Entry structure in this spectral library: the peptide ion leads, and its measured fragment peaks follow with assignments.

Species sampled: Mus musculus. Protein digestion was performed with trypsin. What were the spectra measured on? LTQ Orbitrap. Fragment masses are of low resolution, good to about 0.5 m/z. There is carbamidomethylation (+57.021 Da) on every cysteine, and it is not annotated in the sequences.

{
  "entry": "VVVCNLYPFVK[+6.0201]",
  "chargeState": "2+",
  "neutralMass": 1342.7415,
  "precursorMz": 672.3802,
  "mz_array": [199.22, 253.23, 260.21, 261.31, 298.24, 359.17, 385.35, 411.17, 412.26, 429.21, 430.14, 458.21, 470.10, 471.25, 475.27, 487.27, 488.21, 491.31, 494.45, 495.43, 496.28, 498.18, 499.26, 500.35, 516.12, 517.19, 518.28, 523.88, 541.15, 555.09, 560.48, 561.32, 569.23, 569.93, 571.17, 572.37, 573.31, 577.04, 586.23, 621.92, 622.91, 627.83, 633.65, 640.27, 641.32, 645.36, 646.33, 647.43, 650.07, 651.33, 653.71, 654.69, 655.80, 658.34, 659.32, 661.23, 662.25, 663.04, 664.24, 685.24, 740.16, 749.14, 772.40, 803.30, 808.19, 809.11, 810.22, 820.21, 826.30, 827.27, 828.21, 831.20, 834.28, 848.17, 885.22, 886.39, 895.10, 896.19, 913.24, 914.24, 915.31, 939.34, 940.33, 993.30, 1040.37, 1041.46, 1045.64, 1046.40, 1081.36, 1137.36, 1138.38, 1144.66, 1145.44, 1174.30, 1178.36, 1191.24, 1195.27, 1196.22, 1197.30],
  "intensity_array": [17, 11, 16, 14, 12, 12, 10, 10, 11, 360, 65, 16, 18, 12, 11, 13, 12, 12, 10, 51, 357, 179, 63, 10, 439, 126, 13, 33, 13, 19, 180, 27, 999, 732, 22, 73, 203, 10, 12, 11, 12, 10, 19, 37, 10, 13, 28, 20, 27, 26, 46, 12, 12, 17, 191, 26, 367, 390, 39, 17, 13, 15, 38, 12, 39, 50, 18, 13, 647, 257, 49, 180, 10, 165, 11, 104, 78, 38, 236, 141, 22, 45, 35, 12, 27, 13, 24, 125, 17, 56, 39, 16, 126, 25, 13, 133, 34, 21, 11],
  "ion": ["", "", "", "", "", "", "", "", "", "", "", "", "", "", "", "", "", "", "", "", "y(4)", "", "", "", "", "", "", "y(8)++", "", "", "", "", "", "", "", "b(5)", "y(9)++", "", "", "", "", "", "", "", "", "", "", "", "", "", "", "", "", "", "y(5)", "", "", "p-H2O++", "", "", "", "", "y(6)", "", "", "", "", "", "", "", "", "b(7)-NH3", "", "b(7)", "", "y(7)", "", "", "", "", "", "", "", "", "", "", "", "y(8)", "", "", "", "", "y(9)", "", "", "b(10)", "", "", ""]
}
P(correct): 99%

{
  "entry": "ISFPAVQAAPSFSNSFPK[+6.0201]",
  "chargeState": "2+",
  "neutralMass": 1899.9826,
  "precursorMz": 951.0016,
  "mz_array": [341.19, 385.28, 397.37, 422.19, 449.28, 450.19, 458.40, 470.11, 484.12, 500.30, 510.17, 538.25, 544.05, 549.17, 559.12, 565.51, 587.01, 594.23, 597.30, 613.27, 615.24, 616.61, 633.10, 655.23, 666.28, 669.20, 673.63, 683.21, 684.77, 685.37, 700.59, 714.20, 715.45, 720.11, 721.37, 725.37, 726.30, 738.81, 754.11, 755.16, 757.42, 764.28, 767.19, 768.90, 777.46, 778.67, 787.06, 796.11, 797.06, 799.21, 814.26, 823.51, 850.94, 851.69, 864.66, 866.43, 867.26, 868.12, 876.44, 880.45, 885.37, 886.27, 898.49, 906.76, 908.47, 917.14, 919.33, 921.69, 923.70, 933.30, 934.44, 944.61, 984.46, 1016.30, 1017.37, 1086.59, 1087.38, 1088.34, 1158.41, 1159.37, 1164.44, 1171.74, 1216.35, 1252.56, 1268.60, 1269.47, 1270.47, 1271.58, 1285.74, 1286.41, 1287.40, 1290.22, 1385.48, 1456.54, 1468.26, 1504.34, 1553.25, 1651.30, 1652.47, 1653.29],
  "intensity_array": [25, 75, 61, 37, 18, 23, 41, 22, 113, 20, 25, 21, 19, 31, 20, 21, 50, 18, 52, 35, 60, 18, 22, 17, 45, 18, 18, 251, 21, 63, 18, 31, 22, 24, 19, 58, 41, 32, 208, 54, 23, 32, 18, 60, 726, 19, 37, 89, 26, 27, 55, 28, 279, 27, 32, 27, 95, 17, 18, 29, 148, 25, 84, 29, 98, 29, 18, 28, 17, 230, 73, 26, 22, 999, 235, 35, 417, 46, 330, 49, 19, 31, 37, 36, 56, 95, 54, 28, 20, 279, 43, 17, 42, 29, 18, 17, 19, 27, 21, 18],
  "ion": ["", "", "", "", "", "", "", "", "y(4)", "", "", "", "", "", "", "", "", "", "b(6)-H2O", "", "b(6)", "", "", "", "", "", "", "", "", "", "", "", "", "", "", "b(7)-H2O", "", "", "", "", "", "", "", "", "y(15)++", "", "", "", "", "", "", "", "y(16)++", "", "", "", "b(9)-H2O", "b(9)-H2O M+1", "", "", "b(9)", "b(9) M+1", "", "", "", "", "y(8)", "", "", "", "", "", "", "y(9)", "y(9) M+1", "", "y(10)", "y(10) M+1", "y(11)", "y(11) M+1", "", "", "b(12)", "", "", "y(12)-NH3", "y(12)-NH3 M+1", "", "", "y(12)", "y(12) M+1", "", "y(13)", "y(14)", "", "", "", "", "", ""]
}
P(correct): 99%

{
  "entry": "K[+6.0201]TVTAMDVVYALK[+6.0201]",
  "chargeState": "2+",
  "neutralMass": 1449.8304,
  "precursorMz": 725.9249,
  "mz_array": [272.18, 337.34, 373.21, 491.19, 500.34, 505.32, 506.78, 507.49, 509.01, 528.20, 528.98, 548.11, 548.80, 557.21, 569.19, 569.96, 574.25, 575.22, 592.37, 593.41, 596.72, 597.38, 599.36, 600.37, 603.31, 605.35, 608.85, 616.59, 618.74, 619.50, 625.45, 632.70, 643.29, 653.33, 661.33, 662.35, 672.45, 679.17, 680.20, 681.69, 689.86, 691.19, 694.23, 695.01, 698.36, 699.35, 700.21, 702.75, 703.67, 704.42, 705.81, 707.31, 708.43, 709.31, 710.42, 714.04, 715.74, 716.61, 717.45, 753.16, 771.37, 774.27, 782.50, 813.19, 826.24, 852.39, 875.39, 876.39, 884.50, 894.25, 913.34, 923.29, 933.54, 940.26, 941.38, 942.67, 944.46, 951.43, 1003.39, 1004.31, 1015.38, 1016.17, 1054.50, 1056.26, 1057.31, 1077.30, 1078.37, 1095.51, 1096.37, 1114.41, 1116.40, 1137.29, 1138.34, 1185.45, 1209.42, 1215.49, 1240.33, 1298.38, 1316.39, 1317.35],
  "intensity_array": [48, 59, 90, 36, 74, 38, 44, 47, 69, 35, 103, 36, 57, 49, 469, 314, 67, 51, 47, 42, 528, 334, 40, 35, 49, 150, 43, 34, 155, 111, 999, 46, 48, 253, 130, 43, 46, 49, 69, 76, 92, 38, 57, 46, 216, 75, 37, 59, 81, 41, 43, 357, 174, 83, 67, 70, 125, 665, 117, 72, 46, 51, 49, 107, 121, 48, 55, 175, 36, 34, 34, 42, 39, 44, 129, 93, 143, 68, 77, 35, 150, 45, 47, 95, 50, 72, 54, 62, 64, 44, 211, 213, 107, 100, 89, 266, 36, 116, 326, 85],
  "ion": ["", "", "", "", "y(4)", "", "", "", "", "", "", "", "", "", "", "", "", "", "", "", "", "", "", "", "", "", "", "", "", "", "", "", "", "", "", "", "", "", "", "", "", "", "", "", "y(6)", "y(6) M+1", "", "", "", "", "", "", "", "", "", "", "", "p-H2O++", "", "b(7)", "", "", "", "y(7)", "", "b(8)", "", "", "", "", "", "", "", "", "", "", "y(8)", "b(9)", "", "", "y(9)", "", "", "", "", "", "", "", "b(10)-H2O", "b(10)", "y(10)", "", "", "b(11)", "", "y(11)", "", "b(12)", "y(12)", "y(12) M+1"]
}
P(correct): 99%